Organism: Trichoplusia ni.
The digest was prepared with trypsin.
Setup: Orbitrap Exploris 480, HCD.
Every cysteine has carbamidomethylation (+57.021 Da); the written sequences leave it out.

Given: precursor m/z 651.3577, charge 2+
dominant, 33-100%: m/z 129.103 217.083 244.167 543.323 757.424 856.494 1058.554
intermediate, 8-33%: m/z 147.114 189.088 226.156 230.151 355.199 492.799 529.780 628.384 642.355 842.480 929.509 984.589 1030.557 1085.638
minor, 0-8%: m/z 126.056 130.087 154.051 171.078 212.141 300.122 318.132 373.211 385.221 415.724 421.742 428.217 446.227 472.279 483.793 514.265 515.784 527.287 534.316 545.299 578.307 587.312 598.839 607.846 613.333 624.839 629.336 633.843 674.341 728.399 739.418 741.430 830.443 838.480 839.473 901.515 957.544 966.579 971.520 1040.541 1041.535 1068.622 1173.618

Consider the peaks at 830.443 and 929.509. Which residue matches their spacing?
The step is 99.066; valine (V) has residue mass 99.068 and matches it.

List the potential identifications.
SETKVERVEPK
Probability: 0.99

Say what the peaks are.
129.103 (y1-H2O), 130.087 (y1-NH3), 147.114 (y1), 189.088 (a2), 212.141 (internal-TK-H2O), 217.083 (b2), 226.156 (y2-H2O), 230.151 (internal-TK), 244.167 (y2), 300.122 (b3-H2O), 318.132 (b3), 355.199 (y3-H2O), 373.211 (y3), 385.221 (internal-VER), 415.724 (b7^2), 428.217 (b4-H2O), 446.227 (b4), 472.279 (y4), 483.793 (y8-H2O^2), 492.799 (y8^2), 514.265 (internal-ERVE), 527.287 (b5-H2O), 529.780 (b9^2), 534.316 (y9-H2O^2), 543.323 (y9^2), 545.299 (b5), 578.307 (b10^2), 598.839 (y10-H2O^2), 607.846 (y10^2), 628.384 (y5), 642.355 (parent-H2O^2), 674.341 (b6), 739.418 (y6-H2O), 757.424 (y6), 830.443 (b7), 838.480 (y7-H2O), 839.473 (y7-NH3), 856.494 (y7), 901.515 (a8), 929.509 (b8), 966.579 (y8-H2O), 984.589 (y8), 1030.557 (a9), 1040.541 (b9-H2O), 1041.535 (b9-NH3), 1058.554 (b9), 1085.638 (y9)

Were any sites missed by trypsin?
2, on the C-terminal side of K4 and R7.

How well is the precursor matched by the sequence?
The error is +1.7 ppm, given a calculated m/z of 651.3566.